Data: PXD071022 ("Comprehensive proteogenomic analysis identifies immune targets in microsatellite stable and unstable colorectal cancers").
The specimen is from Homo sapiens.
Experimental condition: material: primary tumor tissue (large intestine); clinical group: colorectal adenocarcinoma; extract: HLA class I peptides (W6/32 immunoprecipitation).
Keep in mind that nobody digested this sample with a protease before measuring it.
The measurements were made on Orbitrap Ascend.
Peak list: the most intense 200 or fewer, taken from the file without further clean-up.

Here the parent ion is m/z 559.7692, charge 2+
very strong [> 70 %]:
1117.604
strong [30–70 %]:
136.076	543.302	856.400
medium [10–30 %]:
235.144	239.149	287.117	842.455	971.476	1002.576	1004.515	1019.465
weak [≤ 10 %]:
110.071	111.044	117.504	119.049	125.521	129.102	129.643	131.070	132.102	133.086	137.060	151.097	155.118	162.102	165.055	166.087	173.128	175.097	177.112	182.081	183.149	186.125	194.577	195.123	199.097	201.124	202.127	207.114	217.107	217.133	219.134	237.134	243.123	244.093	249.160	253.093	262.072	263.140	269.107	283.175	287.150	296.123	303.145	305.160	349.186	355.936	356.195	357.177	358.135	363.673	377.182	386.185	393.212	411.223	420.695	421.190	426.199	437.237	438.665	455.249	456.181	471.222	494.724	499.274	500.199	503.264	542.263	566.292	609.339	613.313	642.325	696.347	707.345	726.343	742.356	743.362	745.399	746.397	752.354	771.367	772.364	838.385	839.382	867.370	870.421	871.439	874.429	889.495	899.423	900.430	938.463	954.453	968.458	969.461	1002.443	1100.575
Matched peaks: 110.07 [immonium H] | 136.08 [immonium Y] | 235.14 [a2] | 263.14 [b2] | 269.11 [y2-H2O] | 287.12 [y2] | 349.19 [a3] | 357.18 [int. ENL] | 358.14 [int. NEN] | 377.18 [b3] | 386.19 [y3] | 471.22 [int. NENL] | 499.27 [y4] | 613.31 [y5] | 742.36 [y6] | 743.36 [y6+i] | 838.39 [y7-H2O] | 856.40 [y7] | 1002.44 [y8-NH3] | 1019.47 [y8]
Peptide: VYNENLVHM (confident, 99%)
Mods: none; Bonds covered: 7 of 8; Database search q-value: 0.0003; From protein: Pre-mRNA-splicing factor SPF27 (BCAS2, O75934); Residues: 137-145; Taxon: Homo sapiens; Measured neutral mass: 1117.524 Da